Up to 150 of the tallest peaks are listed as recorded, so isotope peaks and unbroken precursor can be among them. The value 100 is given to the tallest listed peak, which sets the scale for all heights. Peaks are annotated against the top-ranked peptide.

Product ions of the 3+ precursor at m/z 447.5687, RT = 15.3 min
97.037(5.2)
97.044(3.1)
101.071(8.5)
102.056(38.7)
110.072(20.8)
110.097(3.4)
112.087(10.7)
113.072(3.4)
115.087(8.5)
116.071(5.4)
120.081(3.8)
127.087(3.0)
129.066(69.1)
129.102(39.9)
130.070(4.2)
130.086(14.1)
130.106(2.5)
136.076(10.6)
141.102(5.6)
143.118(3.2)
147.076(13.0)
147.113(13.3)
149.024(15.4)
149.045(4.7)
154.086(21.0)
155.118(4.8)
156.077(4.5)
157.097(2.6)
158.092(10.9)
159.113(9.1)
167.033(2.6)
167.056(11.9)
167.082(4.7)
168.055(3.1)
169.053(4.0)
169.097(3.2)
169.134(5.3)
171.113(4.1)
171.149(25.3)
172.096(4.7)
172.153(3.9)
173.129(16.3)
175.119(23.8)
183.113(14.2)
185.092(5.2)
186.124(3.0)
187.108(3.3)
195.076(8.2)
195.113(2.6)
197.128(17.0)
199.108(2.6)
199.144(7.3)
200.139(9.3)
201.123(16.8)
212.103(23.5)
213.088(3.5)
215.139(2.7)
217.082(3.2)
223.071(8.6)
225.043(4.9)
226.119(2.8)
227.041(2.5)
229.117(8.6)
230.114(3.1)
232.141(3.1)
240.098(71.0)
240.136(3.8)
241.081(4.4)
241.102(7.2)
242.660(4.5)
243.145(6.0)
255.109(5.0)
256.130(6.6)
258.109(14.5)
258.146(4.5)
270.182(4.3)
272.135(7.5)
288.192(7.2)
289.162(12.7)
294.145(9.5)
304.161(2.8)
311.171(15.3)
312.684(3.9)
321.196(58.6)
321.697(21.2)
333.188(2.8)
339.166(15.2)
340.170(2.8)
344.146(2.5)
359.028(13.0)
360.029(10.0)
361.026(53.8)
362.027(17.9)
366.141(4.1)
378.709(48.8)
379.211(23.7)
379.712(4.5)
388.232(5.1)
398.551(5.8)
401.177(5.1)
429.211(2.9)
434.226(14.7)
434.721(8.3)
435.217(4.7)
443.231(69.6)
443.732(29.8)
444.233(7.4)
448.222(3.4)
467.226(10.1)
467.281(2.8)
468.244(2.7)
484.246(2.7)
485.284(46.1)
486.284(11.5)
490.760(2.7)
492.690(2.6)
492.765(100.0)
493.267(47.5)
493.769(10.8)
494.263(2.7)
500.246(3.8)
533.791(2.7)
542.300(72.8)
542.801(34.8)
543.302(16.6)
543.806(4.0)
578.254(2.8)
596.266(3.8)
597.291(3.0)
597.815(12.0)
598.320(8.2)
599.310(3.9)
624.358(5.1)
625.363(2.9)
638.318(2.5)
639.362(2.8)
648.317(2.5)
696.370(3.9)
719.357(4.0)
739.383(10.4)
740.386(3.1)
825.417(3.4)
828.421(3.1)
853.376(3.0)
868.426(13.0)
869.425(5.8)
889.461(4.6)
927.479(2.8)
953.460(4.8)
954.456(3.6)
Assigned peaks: y1 +R = 175.119, y2 +G = 232.141, y3 +G = 289.162, y4 +V = 388.232, y5 +P = 485.284, y5²⁺ = 243.145, y6²⁺ +R = 321.196, y7²⁺ +D = 378.709, y8²⁺ +E = 443.231, y9²⁺ +V = 492.765, y10²⁺ +V = 542.300, b2 +EQ = 258.109, b8 = 953.460, y1-NH3 = 158.092, y3-NH3 = 272.135, y6-NH3 = 624.358, y6-NH3²⁺ = 312.684, y7-NH3 = 739.383, y8-NH3 = 868.426, y8-H2O²⁺ = 434.226, y8-NH3²⁺ = 434.721, y10-NH3²⁺ = 533.791, y11-NH3²⁺ = 597.815, b2-H2O = 240.098, b2-NH3 = 241.081, b3-H2O = 339.166, a1 = 102.056, a2 = 230.114, int. VG-CO = 129.102, int. VG = 157.097, int. PV-CO = 169.134, int. VV-CO = 171.149, int. PV = 197.128, int. VV = 199.144, int. VE-CO = 201.123, int. VE = 229.117, int. PVGG = 311.171, int. VED = 344.146, int. EDR = 401.177, int. VEDR = 500.246, imm(Q) = 101.071, imm(R-NH3) = 112.087, int. VG-CO isotope = 130.106, int. VV-CO isotope = 172.153, b2-H2O isotope = 241.102, y6²⁺ isotope = 321.697, b3-H2O isotope = 340.170, y7²⁺ isotope = 379.211, y7²⁺ 2nd isotope = 379.712, y8²⁺ isotope = 443.732, y8²⁺ 2nd isotope = 444.233, y5 isotope = 486.284, y9²⁺ isotope = 493.267, y9²⁺ 2nd isotope = 493.769, y10²⁺ isotope = 542.801, y10²⁺ 2nd isotope = 543.302, y10²⁺ 3rd isotope = 543.806, y11-NH3²⁺ isotope = 598.320, y6-NH3 isotope = 625.363, y7-NH3 isotope = 740.386, y8-NH3 isotope = 869.425, b8 isotope = 954.456
Sequences that fit: {"EQVVEDRPVGGR": "99%"}
Elemental formula: C55H93N19O20 | Calculated monoisotopic mass: 1339.6844 Da | Precursor mass error: -0.1 ppm | Precursor neutral mass: 1339.684 Da | Order not fixed by the main ion series: E1-Q2

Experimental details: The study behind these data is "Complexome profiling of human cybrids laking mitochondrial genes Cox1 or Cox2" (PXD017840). Species: Homo sapiens. Sample conditions: run type: fraction series; strain: 143B osteosarcoma-derived cybrid; genotype: lacking mitochondrial MT-CO2 (Cox2); extract: blue-native gel slice, in-gel tryptic digest; fraction: 30. Enzyme: trypsin. The measurements used Q Exactive as the mass spectrometer and HCD for fragmentation.